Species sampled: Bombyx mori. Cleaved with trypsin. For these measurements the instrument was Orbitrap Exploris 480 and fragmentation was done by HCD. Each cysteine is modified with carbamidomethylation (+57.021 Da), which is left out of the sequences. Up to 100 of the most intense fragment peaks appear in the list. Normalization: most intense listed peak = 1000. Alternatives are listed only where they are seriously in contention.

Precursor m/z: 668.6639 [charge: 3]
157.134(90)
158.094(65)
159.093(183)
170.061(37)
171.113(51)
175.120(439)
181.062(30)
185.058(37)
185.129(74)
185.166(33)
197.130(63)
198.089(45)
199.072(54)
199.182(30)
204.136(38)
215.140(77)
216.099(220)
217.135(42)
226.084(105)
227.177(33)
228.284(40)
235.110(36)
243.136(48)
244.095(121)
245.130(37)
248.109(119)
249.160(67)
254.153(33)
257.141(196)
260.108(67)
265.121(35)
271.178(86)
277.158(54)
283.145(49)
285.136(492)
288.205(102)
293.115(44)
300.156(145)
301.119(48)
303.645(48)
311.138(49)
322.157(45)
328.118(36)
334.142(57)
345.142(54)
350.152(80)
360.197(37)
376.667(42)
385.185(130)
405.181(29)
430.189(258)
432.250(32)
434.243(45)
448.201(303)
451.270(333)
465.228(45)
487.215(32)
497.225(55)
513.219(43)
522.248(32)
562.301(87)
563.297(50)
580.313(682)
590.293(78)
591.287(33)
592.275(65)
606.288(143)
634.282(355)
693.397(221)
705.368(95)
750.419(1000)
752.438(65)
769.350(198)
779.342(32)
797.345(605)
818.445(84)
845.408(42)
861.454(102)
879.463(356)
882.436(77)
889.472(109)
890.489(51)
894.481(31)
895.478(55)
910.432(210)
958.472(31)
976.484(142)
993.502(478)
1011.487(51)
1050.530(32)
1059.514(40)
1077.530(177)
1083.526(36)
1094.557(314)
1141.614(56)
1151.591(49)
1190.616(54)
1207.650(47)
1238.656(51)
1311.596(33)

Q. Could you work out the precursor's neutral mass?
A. 2002.970 Da; that is (m/z − 1.00728) times 3.

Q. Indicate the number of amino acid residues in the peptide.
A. It contains 15 residues.

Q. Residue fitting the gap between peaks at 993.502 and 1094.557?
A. Gap of 101.055 observed, consistent with residue mass 101.048 for threonine (T).

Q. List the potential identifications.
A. HFYWYLTNEGIEYLR
Confidence: very strong, 99%
Also possible: none found

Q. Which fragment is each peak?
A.
  158.094 y1-NH3+
  159.093 imm W
  171.113 internal-GI
  175.120 y1+
  197.130 internal-LT-H2O
  198.089 internal-TN-H2O
  215.140 internal-LT
  216.099 internal-TN
  226.084 internal-NE-H2O
  243.136 internal-IE
  244.095 internal-NE
  249.160 internal-YL-CO
  257.141 a2+
  265.121 internal-EY-CO
  271.178 y2-NH3+
  277.158 internal-YL
  283.145 internal-FY-CO
  285.136 b2+
  288.205 y2+
  293.115 internal-EY
  300.156 internal-EGI
  311.138 internal-FY
  322.157 internal-YW-CO
  345.142 internal-TNE
  350.152 internal-YW
  430.189 b3-H2O+
  434.243 y3-NH3+
  448.201 b3+
  451.270 y3+
  497.225 internal-FYW
  513.219 internal-YWY
  562.301 y4-H2O+
  580.313 y4+
  606.288 a4+
  634.282 b4+
  693.397 y5+
  750.419 y6+
  769.350 a5+
  779.342 b5-H2O+
  797.345 b5+
  861.454 y7-H2O+
  879.463 y7+
  882.436 a6+
  910.432 b6+
  976.484 y8-NH3+
  993.502 y8+
  1011.487 b7+
  1077.530 y9-NH3+
  1094.557 y9+
  1190.616 y10-NH3+
  1207.650 y10+
  1311.596 b10+

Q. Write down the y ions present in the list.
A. y1, y2, y3, y4, y5, y6, y7, y8, y9 and y10.